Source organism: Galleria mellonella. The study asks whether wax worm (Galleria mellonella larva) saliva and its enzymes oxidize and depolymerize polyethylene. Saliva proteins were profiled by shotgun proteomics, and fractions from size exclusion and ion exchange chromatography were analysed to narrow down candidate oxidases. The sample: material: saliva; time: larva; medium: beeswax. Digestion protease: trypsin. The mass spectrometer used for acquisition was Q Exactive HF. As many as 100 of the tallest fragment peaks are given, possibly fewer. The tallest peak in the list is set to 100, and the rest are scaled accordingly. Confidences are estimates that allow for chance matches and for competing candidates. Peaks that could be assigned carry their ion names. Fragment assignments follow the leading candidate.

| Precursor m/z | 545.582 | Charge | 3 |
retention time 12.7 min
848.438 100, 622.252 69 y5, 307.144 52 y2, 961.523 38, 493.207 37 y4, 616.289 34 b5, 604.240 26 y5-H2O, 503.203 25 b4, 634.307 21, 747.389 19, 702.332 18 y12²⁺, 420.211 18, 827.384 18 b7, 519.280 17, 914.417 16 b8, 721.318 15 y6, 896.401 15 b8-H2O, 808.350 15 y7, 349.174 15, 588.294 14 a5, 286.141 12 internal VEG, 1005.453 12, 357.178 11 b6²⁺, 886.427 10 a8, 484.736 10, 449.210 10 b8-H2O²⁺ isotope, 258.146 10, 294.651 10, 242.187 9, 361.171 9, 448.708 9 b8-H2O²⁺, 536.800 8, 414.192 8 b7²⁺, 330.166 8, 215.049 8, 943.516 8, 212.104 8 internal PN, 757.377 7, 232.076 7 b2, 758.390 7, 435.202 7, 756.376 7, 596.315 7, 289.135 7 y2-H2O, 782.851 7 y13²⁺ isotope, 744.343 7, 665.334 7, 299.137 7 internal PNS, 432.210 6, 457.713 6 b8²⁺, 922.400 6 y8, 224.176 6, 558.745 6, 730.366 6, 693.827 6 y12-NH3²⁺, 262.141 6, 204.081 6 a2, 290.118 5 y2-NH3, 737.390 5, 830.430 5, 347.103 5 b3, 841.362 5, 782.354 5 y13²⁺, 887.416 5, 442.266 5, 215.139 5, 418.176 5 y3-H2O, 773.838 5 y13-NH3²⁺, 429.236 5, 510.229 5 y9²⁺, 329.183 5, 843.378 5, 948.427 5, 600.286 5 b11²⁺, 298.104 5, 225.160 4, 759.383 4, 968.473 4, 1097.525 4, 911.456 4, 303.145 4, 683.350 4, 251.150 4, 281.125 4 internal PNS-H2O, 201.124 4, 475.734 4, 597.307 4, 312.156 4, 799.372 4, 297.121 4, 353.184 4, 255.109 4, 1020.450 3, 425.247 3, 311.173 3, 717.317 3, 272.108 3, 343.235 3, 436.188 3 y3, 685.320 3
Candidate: AC[Carbamidomethyl]DRLPNSVEGEC[Carbamidomethyl]K
Posterior probability: 99%
Competing matches: none
PTMs: carbamidomethylation on C2 and carbamidomethylation on C13; Molecular formula: C64H107N21O25S2; Monoisotopic mass: 1633.7188 Da; Share of listed intensity explained: 49%; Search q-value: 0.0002; Protein match: LOW QUALITY PROTEIN: uncharacterized protein LOC113512453 (LOC113512453, A0ABM3MXV7); Location: 594-607; Organism: Galleria mellonella; Observed mass: 1633.724 Da; Residues whose order the peaks leave open: C13-K14